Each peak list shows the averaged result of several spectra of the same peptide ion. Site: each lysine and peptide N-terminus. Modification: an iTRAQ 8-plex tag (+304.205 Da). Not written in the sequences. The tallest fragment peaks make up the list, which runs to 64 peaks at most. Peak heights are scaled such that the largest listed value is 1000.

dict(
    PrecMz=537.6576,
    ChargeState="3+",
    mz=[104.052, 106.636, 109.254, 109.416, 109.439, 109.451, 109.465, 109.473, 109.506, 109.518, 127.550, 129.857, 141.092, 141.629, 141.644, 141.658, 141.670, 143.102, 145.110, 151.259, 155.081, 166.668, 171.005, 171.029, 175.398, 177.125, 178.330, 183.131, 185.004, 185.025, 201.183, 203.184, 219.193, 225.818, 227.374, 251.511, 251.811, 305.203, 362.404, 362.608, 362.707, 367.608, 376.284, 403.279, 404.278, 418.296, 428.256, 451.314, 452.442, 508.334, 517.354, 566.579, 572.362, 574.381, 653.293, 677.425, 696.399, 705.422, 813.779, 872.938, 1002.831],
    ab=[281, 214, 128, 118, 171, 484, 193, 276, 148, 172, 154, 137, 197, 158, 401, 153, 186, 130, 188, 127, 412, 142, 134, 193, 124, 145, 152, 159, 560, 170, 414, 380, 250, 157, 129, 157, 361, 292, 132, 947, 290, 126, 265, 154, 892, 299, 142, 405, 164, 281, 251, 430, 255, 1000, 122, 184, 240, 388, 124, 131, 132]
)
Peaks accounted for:
| m/z | ion |
|---|---|
| 451.314 | y1+ +K |
| 508.334 | y2+ +G |
| 696.399 | y4+ +GM |
| 404.278 | b1+ +V |
| 517.354 | b2+ +L |
| 574.381 | b3+ +G |
| 705.422 | b4+ +M |
| 376.284 | a1+ |
| 677.425 | a4+ |
| 104.052 | immonium M |
Best match: VLGMIPGMGK
Conf.: 99%
Mods: only the fixed ones; Share of listed intensity explained: 27%; Cleavages seen: 7 of 9; Protein match: Signal recognition particle subunit SRP54, chloroplastic (FFC, P37107); Position in protein: 424-433; Taxon: Arabidopsis thaliana; Order not shown by the fragments: I5-P6, G7-M8

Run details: The sample under study is from Arabidopsis thaliana. Fragmentation was carried out by HCD.